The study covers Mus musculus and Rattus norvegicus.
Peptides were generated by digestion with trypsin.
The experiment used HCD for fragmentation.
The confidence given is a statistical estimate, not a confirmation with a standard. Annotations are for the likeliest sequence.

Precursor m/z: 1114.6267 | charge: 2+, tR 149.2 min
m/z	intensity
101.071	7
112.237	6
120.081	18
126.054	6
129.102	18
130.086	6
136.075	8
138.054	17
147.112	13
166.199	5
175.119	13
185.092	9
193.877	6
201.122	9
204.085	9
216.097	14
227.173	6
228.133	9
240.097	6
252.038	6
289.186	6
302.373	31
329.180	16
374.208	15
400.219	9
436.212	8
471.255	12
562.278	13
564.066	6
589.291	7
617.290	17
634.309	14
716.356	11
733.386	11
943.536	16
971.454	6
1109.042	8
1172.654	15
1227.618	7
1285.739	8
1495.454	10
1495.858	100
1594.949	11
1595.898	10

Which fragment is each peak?
1495.858 -> y13, 617.290 -> b6-17, 329.180 -> b3, 943.536 -> b9, 1172.654 -> y10, 634.309 -> b6, 216.097 -> b2, 175.119 -> y1, 471.255 -> b5, 1594.949 -> y14, 733.386 -> b7, 716.356 -> b7-17, 400.219 -> b4, 228.133 -> internal NL, 136.075 -> immonium Y, 101.071 -> immonium Q, 227.173 -> internal LL

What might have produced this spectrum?
TNLAAYVPLLTQGWAEILVR 99%

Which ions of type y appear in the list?
y1, y10, y13 and y14.

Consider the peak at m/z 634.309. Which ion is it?
The peak at m/z 634.309 comes from b6, that is, the first 6 residues (TNLAAY), charge 1+.